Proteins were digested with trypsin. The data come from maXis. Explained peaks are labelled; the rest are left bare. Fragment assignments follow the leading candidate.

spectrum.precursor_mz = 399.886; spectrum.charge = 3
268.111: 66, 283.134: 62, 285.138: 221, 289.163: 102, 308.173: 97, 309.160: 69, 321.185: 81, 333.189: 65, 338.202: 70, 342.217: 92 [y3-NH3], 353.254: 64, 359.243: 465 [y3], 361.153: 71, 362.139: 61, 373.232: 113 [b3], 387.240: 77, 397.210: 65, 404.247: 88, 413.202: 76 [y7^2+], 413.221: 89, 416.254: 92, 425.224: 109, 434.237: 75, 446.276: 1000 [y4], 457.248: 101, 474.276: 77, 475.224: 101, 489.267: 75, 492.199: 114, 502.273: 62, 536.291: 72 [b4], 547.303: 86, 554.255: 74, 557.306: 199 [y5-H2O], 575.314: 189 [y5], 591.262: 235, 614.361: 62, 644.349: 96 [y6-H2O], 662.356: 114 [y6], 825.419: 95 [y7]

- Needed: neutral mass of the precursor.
  Applying (m/z − 1.00728) × 3 yields 1196.636 Da.

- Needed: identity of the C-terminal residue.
  Arginine, written R.

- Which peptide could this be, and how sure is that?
  MKLYSESLAR
Assignment confidence: 99%

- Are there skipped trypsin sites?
  1, namely after K2.

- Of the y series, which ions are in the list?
  y3, y4, y5, y6 and y7.

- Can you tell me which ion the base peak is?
  m/z 446.276 is y4: the last 4 residues (SLAR), charge 1+.

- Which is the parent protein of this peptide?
  Guanosine nucleotide diphosphate dissociation inhibitor (LOC123442859, F2E0S1), residues 208 to 217; the same sequence is also encoded elsewhere (other genes: 2).